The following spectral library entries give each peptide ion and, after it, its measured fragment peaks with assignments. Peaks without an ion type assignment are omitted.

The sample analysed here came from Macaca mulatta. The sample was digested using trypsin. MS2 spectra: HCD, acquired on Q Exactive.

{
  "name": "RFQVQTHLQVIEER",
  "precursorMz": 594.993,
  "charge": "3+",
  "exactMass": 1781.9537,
  "mzs": [101.071,110.072,175.119,228.133,304.161,435.240,440.232,449.239,505.777,546.289,569.809,619.341,645.355,659.355,742.389,756.388,760.408,773.413,886.500,897.462],
  "intensities": [23,100,53,23,57,57,19,51,22,28,47,29,49,23,20,18,43,70,50,22],
  "ann": ["imm Q","imm H","y1","internal QV","y2","y7-NH3 2+","b7-H2O 2+","b7 2+","b8 2+","y4","b9 2+","b10 2+","y5","b5","b6-H2O","y6-NH3","b6","y6","y7","b7"]
}
Est. probability: 99%

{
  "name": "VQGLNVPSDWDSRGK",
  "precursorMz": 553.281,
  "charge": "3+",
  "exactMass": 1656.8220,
  "mzs": [129.102,130.086,147.113,186.123,211.108,228.134,285.156,447.268,495.257,524.248,715.850,748.373,1047.487],
  "intensities": [50,25,47,25,31,62,83,15,19,68,18,20,100],
  "ann": ["y1-H2O","y1-NH3","y1","y2-H2O","b2-NH3","b2","b3","y4","b5-NH3","y9 2+","y13 2+","y6","y9"]
}
Est. probability: 99%